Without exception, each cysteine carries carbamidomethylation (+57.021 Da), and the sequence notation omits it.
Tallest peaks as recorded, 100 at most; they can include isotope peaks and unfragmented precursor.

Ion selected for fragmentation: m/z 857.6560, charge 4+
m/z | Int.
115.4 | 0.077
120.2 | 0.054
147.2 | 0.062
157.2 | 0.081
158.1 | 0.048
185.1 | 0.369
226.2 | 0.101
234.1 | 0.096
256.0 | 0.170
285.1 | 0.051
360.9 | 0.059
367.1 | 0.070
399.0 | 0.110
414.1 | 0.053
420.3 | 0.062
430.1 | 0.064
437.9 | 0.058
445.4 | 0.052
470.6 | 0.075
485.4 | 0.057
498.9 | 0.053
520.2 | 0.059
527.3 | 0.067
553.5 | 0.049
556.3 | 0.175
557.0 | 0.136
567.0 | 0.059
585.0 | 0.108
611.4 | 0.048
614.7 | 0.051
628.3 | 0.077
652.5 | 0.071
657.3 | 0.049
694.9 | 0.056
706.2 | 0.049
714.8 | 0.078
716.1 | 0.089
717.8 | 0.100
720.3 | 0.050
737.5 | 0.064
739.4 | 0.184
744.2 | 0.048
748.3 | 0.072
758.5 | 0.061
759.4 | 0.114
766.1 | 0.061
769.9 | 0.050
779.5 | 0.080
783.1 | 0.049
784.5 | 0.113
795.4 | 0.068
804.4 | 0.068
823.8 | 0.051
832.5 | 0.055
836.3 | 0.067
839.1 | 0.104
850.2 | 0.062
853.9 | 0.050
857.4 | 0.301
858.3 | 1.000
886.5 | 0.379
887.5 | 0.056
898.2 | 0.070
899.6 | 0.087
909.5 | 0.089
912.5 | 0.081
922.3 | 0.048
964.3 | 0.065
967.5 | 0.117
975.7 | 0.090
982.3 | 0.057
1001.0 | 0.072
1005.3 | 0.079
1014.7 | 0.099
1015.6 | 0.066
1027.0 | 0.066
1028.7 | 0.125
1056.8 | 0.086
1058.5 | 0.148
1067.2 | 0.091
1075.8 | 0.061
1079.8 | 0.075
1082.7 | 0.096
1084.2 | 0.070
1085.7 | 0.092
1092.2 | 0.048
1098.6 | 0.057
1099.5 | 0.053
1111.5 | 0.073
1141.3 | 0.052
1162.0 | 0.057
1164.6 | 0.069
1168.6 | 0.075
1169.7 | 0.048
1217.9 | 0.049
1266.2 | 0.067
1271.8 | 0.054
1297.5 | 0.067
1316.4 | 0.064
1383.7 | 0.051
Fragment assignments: 147.2: y1 +K, 234.1: y2 +S, 652.5: y6, 739.4: y7 +S, 886.5: y8 +F, 1014.7: y9 +Q, 1111.5: y10 +P, 556.3: y10++, 1168.6: y11 +G, 585.0: y11++, 1297.5: y12 +E, 1005.3: y18++, 1266.2: y23++, 1058.5: y30+++, 185.1: b2 +IA, 256.0: b3 +A, 527.3: b6 +AAE, 784.5: b9 +AEG, 1271.8: b25++, 157.2: a2, 120.2: imm. F, 887.5: y8 13C, 1015.6: y9 13C, 1169.7: y11 13C
Assignment: IAAAAEAEGITVHKGGTYVCMEGPQFSSMAESK
Probability: 99%
Modifications: only the fixed ones
Theoretical neutral mass: 3426.5894 Da
Error: +1.6 ppm
Share of listed intensity explained: 30%
Backbone bonds with an ion: 15 of 32
Protein match: S-methyl-5'-thioadenosine phosphorylase (mtnP, A0AAX3WB10)
Location: 141-173
Protein's organism: Methylorubrum extorquens
Neutral mass: 3426.595 Da
Residues the ladder does not order: I1-A2, A4-E6, A7-G9, T11-G15, G16-M21, S28-E31

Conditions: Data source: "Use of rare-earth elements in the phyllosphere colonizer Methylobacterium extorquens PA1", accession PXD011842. Source species: Methylorubrum extorquens PA1. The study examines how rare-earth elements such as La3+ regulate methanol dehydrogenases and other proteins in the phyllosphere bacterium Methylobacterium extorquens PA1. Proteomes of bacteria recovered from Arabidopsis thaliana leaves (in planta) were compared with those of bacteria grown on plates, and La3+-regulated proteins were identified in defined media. Recorded for this sample: strain: PA1; material: bacterial cells. Protease for the digest: trypsin. Mass spectrometer: Orbitrap Fusion. Fragmentation method: HCD. Fragments were measured at unit resolution, so match them within 0.5 m/z.